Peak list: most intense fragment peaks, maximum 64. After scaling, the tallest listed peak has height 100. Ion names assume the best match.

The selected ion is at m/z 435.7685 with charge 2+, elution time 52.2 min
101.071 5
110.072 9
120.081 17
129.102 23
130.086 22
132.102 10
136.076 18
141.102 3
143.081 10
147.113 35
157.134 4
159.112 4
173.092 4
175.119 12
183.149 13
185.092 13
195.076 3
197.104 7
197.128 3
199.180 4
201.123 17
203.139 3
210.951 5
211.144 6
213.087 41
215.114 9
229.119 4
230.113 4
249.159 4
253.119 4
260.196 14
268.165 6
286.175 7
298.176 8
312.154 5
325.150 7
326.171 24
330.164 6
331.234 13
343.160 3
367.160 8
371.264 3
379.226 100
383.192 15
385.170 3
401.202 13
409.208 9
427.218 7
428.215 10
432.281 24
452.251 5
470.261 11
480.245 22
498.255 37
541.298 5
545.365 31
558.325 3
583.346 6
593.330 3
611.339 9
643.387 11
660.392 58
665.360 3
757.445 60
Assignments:
y1	147.113
y2	260.196
y3	331.234
y4	432.281
y5	545.365
y6	660.392
y7	757.445
y7^2+	379.226
b2	211.144
b3	326.171
b6	611.339
y1-18	129.102
y1-17	130.086
b6-18	593.330
a2	183.149
a3	298.176
a6	583.346
int. TA	173.092
int. PD-28	185.092
int. DI-28	201.123
int. PD	213.087
int. DI	229.119
int. ITA-18	268.165
int. ITA	286.175
int. DIT-18	312.154
int. DIT	330.164
int. DITA	401.202
int. PDIT	427.218
int. PDITA	498.255
What it could be:
1) IPDITAIK (very strong)
Mods: none
Chemical formula: C40H71N9O12
Precursor error: +0.3 ppm
Bond coverage: 7 of 7
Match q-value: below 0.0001
Measured neutral mass: 869.522 Da

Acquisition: Sample organism: Drosophila melanogaster. Digest: trypsin. Fragmentation by HCD; spectra measured on Q Exactive.